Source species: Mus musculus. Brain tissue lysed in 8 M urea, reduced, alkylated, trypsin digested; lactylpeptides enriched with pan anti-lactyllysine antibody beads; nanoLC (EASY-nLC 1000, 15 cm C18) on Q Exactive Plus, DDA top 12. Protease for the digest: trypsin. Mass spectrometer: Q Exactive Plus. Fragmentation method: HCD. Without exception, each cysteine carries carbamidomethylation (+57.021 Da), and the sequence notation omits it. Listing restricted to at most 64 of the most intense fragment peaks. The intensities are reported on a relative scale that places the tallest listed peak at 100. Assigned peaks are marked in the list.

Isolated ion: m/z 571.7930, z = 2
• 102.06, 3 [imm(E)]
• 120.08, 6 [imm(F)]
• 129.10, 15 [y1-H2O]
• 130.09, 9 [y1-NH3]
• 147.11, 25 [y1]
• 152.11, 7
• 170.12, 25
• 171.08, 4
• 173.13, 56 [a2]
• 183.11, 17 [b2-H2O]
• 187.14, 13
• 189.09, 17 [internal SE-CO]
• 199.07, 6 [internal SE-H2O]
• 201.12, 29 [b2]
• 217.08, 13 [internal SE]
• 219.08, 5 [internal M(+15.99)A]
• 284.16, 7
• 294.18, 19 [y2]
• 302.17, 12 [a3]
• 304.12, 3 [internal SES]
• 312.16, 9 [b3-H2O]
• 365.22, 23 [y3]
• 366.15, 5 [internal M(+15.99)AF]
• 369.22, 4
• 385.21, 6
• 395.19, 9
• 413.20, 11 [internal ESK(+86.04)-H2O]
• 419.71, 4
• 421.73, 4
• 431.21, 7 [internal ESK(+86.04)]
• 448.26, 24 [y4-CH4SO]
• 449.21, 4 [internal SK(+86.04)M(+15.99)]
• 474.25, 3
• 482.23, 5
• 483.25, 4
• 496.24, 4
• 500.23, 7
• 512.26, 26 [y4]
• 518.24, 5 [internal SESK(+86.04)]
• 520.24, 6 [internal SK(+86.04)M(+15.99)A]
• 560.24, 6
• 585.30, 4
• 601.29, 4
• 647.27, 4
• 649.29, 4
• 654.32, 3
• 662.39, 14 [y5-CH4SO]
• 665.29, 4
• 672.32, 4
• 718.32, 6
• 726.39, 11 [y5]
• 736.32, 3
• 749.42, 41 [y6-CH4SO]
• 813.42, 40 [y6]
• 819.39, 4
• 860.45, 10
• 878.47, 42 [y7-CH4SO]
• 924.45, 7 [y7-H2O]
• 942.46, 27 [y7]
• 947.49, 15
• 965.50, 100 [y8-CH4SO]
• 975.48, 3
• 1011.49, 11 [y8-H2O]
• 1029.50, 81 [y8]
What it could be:
1. ISESK(+86.04)M(+15.99)AFK, 90%
Mods: hydroxyisobutyrylation on K5 and oxidation on M6
Chemical formula: C50H83N11O17S
Mass error: +2.2 ppm
Explained intensity: 80%
Bonds covered: 8 of 8
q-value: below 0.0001
Measured neutral mass: 1141.571 Da
Stretches of unproven order: none